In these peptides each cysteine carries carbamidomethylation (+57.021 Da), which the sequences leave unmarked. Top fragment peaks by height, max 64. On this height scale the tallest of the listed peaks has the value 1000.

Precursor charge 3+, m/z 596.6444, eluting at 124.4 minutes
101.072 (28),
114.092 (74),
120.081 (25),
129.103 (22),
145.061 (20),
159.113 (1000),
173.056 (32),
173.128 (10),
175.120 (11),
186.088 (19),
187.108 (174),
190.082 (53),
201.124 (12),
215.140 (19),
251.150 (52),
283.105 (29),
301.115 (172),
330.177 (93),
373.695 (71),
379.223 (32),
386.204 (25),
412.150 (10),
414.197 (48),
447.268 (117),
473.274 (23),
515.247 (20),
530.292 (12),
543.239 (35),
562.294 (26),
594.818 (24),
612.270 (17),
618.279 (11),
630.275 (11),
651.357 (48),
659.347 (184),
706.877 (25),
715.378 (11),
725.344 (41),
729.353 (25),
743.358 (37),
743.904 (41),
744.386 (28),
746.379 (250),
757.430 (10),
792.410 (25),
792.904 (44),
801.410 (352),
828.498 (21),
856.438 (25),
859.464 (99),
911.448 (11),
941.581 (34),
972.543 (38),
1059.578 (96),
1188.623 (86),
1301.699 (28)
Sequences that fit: {"SVN[Deamidated]GQIESLISPDGSRK": 0.95}
Molecular formula: C74H126N22O29; Theoretical neutral mass: 1786.9061 Da; Error: +2.9 ppm; Explained intensity: 83%; Protein's organism: Homo sapiens; Order taken from the database: S1-V2, G14-K17
Labelled peaks: 101.072 -> Q immonium, 129.103 -> y1-18, 145.061 -> GS internal, 159.113 -> a2, 173.056 -> N[Deamidated]G internal, 173.128 -> SL-28 internal, 186.088 -> GQ internal, 187.108 -> b2, 201.124 -> SL internal, 301.115 -> N[Deamidated]GQ internal, 330.177 -> y6^2, 373.695 -> y7^2, 414.197 -> N[Deamidated]GQI internal, 447.268 -> y4, 530.292 -> y10^2, 562.294 -> y5, 594.818 -> y11^2, 651.357 -> y12^2, 659.347 -> y6, 706.877 -> y13-17^2, 715.378 -> y13^2, 743.904 -> y14^2, 746.379 -> y7, 792.410 -> y15-18^2, 792.904 -> y15-17^2, 801.410 -> y15^2, 859.464 -> y8, 911.448 -> b9-18, 972.543 -> y9, 1059.578 -> y10, 1188.623 -> y11, 1301.699 -> y12

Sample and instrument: Organism(s): Homo sapiens. Digestion: trypsin. Fragment ions were generated by HCD.